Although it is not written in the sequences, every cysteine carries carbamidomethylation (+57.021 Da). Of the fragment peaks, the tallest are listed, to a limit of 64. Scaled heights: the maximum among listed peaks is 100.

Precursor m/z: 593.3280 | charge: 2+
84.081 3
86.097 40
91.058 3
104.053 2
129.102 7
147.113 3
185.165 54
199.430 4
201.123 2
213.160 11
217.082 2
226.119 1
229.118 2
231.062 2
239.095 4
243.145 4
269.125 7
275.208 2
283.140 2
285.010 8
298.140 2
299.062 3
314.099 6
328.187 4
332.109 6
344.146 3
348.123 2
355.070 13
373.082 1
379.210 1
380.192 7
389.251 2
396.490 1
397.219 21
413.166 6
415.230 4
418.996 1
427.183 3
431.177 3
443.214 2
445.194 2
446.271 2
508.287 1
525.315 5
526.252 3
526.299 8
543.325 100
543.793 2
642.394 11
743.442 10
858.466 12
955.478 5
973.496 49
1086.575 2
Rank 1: VIDDTVPGNKK (prob. 99%)
Error: +1.1 ppm
Explained intensity: 84%
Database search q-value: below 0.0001
From protein: Lipoprotein (TPHV1_20209, A0A0B7GVU3)
Peak assignments:
84.081	immonium K-NH3
86.097	immonium L/I
129.102	y1-H2O
147.113	y1
185.165	a2
201.123	int TV
213.160	b2
217.082	int DT
229.118	int ID
231.062	int DD
243.145	int NK
269.125	int PGN
275.208	y2
314.099	int DDT-H2O
328.187	b3
332.109	int DDT
344.146	int IDD
389.251	y3
397.219	int PGNK
431.177	int DDTV
443.214	b4
445.194	int IDDT
446.271	y4
526.252	b5-H2O
526.299	y5-NH3
543.325	y5
543.793	y10^2
642.394	y6
743.442	y7
858.466	y8
955.478	y9-H2O
973.496	y9
1086.575	y10

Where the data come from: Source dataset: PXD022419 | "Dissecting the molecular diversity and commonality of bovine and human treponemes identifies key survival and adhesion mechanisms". Experimental condition: organism: Treponema phagedenis; material: cell pellet. The digestion used trypsin. Source instrument: Q Exactive.